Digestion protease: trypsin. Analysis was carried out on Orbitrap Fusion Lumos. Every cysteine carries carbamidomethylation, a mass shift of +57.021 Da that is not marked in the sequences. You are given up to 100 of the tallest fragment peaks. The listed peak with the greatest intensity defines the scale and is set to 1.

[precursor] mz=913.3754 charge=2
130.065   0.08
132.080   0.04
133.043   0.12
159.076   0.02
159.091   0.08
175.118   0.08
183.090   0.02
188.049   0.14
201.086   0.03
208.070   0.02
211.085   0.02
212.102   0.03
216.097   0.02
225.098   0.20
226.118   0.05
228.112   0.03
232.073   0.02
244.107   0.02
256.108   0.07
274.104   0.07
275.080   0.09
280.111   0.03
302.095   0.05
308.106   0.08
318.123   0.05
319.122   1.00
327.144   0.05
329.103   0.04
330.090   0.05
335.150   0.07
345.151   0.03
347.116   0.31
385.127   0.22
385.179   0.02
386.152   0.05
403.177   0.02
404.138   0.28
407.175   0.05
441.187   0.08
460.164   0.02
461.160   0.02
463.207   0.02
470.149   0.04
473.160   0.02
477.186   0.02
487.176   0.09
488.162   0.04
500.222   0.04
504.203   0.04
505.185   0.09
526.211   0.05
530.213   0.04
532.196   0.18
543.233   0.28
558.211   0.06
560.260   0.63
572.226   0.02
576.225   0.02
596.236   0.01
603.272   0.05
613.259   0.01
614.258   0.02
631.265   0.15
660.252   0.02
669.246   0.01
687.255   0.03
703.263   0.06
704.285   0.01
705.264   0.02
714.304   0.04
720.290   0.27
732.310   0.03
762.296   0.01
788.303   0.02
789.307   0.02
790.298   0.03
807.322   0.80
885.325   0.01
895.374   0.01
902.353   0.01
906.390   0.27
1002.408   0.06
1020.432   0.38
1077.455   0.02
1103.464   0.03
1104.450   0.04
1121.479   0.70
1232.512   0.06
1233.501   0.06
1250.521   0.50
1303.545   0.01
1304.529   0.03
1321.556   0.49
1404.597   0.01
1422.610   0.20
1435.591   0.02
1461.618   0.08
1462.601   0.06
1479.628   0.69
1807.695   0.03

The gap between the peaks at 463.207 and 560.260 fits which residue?
Peak-to-peak difference 97.053; matches proline (P), residue mass 97.053.

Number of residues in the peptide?
15 residues.

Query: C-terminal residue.
Arginine, i.e. R.

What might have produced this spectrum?
CWGTAETNVSCPQCR
Conf.: confident

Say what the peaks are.
y1 at 175.12 | y2 at 335.15 | y3 at 463.21 | y4 at 560.26 | y5 at 720.29 | y6 at 807.32 | y7 at 906.39 | y8 at 1020.43 | y9 at 1121.48 | y10 at 1250.52 | y11 at 1321.56 | y12 at 1422.61 | y13 at 1479.63 | b2 at 347.12 | b3 at 404.14 | b4 at 505.19 | b5 at 576.23 | b6 at 705.26 | y2-NH3 at 318.12 | y4-NH3 at 543.23 | y5-NH3 at 703.26 | y6-H2O at 789.31 | y6-NH3 at 790.30 | y9-H2O at 1103.46 | y9-NH3 at 1104.45 | y10-H2O at 1232.51 | y10-NH3 at 1233.50 | y11-H2O at 1303.55 | y11-NH3 at 1304.53 | y12-H2O at 1404.60 | y13-H2O at 1461.62 | y13-NH3 at 1462.60 | b2-H2O at 329.10 | b4-H2O at 487.18 | b5-H2O at 558.21 | b6-H2O at 687.26 | b7-H2O at 788.30 | a1 at 133.04 | a2 at 319.12 | a4 at 477.19 | int(GT) at 159.08 | int(AE) at 201.09 | int(TN) at 216.10 | int(PQ) at 226.12 | int(WG) at 244.11 | imm W at 159.09

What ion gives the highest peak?
Ion a2 is the peak at m/z 319.122: the first 2 residues (CW), charge 1+, minus CO.

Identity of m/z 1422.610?
That peak, m/z 1422.610, is y12: the last 12 residues (TAETNVSCPQCR), charge 1+.

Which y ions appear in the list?
y1, y2, y3, y4, y5, y6, y7, y8, y9, y10, y11, y12 and y13.

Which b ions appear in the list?
b2, b3, b4, b5 and b6.